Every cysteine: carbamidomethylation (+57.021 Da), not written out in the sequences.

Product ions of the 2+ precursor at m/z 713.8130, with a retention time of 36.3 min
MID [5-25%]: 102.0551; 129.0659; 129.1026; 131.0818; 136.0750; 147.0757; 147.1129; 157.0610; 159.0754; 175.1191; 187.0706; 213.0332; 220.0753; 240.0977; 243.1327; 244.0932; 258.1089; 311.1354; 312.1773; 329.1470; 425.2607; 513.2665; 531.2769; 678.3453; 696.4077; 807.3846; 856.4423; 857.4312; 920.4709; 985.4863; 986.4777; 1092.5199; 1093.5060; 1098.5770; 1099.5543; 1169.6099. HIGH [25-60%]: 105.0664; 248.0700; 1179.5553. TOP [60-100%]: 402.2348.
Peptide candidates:
- SCSGDLEFEPGTK (99%)
PTMs: only the fixed ones
Formula: C59H91N15O24S
Calculated monoisotopic mass: 1425.6082 Da
Precursor error: +2.3 ppm
Explained intensity: 48%
Backbone bonds with an ion: 8 of 12
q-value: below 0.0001
Protein's organism: Myxococcus xanthus
Measured neutral mass: 1425.611 Da
Residues the ladder does not order: S1-C2, G4-D5, P10-T12
Explained peaks:
147.1129,y1
402.2348,y4
531.2769,y5
678.3453,y6
807.3846,y7
920.4709,y8
1092.5199,y10
1179.5553,y11
248.0700,b2
129.1026,y1-H2O
513.2665,y5-H2O
220.0753,a2
131.0818,internal-GT-CO
159.0754,internal-GT
243.1327,internal-LE
102.0551,Imm-E

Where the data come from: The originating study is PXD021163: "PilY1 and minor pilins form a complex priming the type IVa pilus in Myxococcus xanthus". The sample under study is from Myxococcus xanthus DK 1622. Experimental condition: strain: DK1622 derivative. Peptides were generated by digestion with trypsin. Analysis was carried out on Q Exactive.